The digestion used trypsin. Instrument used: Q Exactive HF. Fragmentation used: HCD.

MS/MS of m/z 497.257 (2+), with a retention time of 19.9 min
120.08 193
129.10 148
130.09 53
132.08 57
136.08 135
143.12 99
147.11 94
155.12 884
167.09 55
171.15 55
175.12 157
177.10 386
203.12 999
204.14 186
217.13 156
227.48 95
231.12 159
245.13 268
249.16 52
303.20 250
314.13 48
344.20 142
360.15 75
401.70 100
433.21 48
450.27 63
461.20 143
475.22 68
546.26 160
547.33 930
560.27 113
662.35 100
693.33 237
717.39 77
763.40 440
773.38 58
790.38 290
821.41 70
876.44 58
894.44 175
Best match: VMTDPFVGK 0.99
Formula: C45H72N10O13S
Theoretical neutral mass: 992.5001 Da
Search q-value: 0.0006
Precursor neutral mass: 992.499 Da
Order not shown by the fragments: none
Annotated peaks:
* 147.11 = y1
* 204.14 = y2
* 303.20 = y3
* 450.27 = y4
* 547.33 = y5
* 662.35 = y6
* 763.40 = y7
* 894.44 = y8
* 231.12 = b2
* 790.38 = b7
* 129.10 = y1-H2O
* 130.09 = y1-NH3
* 876.44 = y8-H2O
* 203.12 = a2
* 217.13 = internal PF-CO
* 245.13 = internal PF
* 314.13 = internal TDP
* 344.20 = internal PFV
* 360.15 = internal DPF
* 461.20 = internal TDPF
* 120.08 = Imm-F